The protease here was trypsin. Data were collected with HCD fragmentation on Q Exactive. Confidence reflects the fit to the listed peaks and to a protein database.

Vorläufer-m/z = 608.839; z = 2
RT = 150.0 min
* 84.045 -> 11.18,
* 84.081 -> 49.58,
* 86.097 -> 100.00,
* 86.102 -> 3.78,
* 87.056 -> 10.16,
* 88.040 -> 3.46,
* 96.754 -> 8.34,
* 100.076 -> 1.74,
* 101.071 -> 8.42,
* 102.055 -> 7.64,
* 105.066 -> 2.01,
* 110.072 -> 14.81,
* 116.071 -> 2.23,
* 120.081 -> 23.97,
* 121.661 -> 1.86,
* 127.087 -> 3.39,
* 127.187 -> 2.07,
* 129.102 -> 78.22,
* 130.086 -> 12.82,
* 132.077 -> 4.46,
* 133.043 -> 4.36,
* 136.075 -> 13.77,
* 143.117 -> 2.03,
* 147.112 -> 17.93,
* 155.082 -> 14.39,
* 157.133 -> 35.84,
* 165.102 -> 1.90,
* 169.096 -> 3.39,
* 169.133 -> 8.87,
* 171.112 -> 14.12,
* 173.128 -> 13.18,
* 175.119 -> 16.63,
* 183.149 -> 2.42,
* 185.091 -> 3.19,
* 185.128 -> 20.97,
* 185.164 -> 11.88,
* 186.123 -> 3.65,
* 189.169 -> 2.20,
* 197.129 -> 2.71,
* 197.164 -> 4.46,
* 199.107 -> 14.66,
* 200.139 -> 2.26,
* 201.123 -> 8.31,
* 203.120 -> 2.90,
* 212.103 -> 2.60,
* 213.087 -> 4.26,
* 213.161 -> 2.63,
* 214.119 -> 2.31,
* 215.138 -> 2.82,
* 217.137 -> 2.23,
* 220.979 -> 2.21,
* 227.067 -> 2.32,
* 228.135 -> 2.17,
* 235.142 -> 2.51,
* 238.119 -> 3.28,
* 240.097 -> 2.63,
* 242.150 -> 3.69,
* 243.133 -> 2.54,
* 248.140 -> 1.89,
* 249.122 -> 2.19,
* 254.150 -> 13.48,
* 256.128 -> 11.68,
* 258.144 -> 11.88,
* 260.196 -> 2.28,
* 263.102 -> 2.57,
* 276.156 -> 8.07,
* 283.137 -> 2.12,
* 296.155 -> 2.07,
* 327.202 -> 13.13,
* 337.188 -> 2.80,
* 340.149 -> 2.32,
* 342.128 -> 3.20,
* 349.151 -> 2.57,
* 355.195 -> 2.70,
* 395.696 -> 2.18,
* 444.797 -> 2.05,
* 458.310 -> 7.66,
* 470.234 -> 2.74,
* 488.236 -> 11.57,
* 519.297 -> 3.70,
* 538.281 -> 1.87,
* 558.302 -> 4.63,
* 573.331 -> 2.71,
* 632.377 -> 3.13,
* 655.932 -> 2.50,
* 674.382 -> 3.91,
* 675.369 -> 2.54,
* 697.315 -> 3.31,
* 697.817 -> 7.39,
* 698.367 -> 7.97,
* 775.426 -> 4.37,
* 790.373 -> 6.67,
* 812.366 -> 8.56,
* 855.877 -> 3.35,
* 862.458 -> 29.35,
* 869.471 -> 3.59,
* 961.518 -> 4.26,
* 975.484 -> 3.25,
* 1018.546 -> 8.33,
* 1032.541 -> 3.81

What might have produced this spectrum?
ALASNQIMQLK
Estimated probability: 0.98
Competing matches: -

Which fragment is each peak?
[(147.112, "y1 +K"), (260.196, "y2 +L"), (519.297, "y4 +MQ"), (632.377, "y5 +I"), (961.518, "y8 +SNQ"), (1032.541, "y9 +A"), (573.331, "y10++ +L"), (185.128, "b2 +AL"), (129.102, "y1-H2O"), (130.086, "y1-NH3"), (157.133, "a2"), (84.045, "immonium Q-NH3"), (84.081, "immonium K-NH3"), (86.097, "immonium L/I"), (87.056, "immonium N"), (101.071, "immonium Q")]

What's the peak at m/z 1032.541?
m/z 1032.541 is labelled y9, which refers to the last 9 residues (ASNQIMQLK), charge 1+.

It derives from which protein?
glutaryl-CoA dehydrogenase (ETF) (TRIADDRAFT_63329, B3S1G0, Trichoplax adhaerens), residues 245 to 255.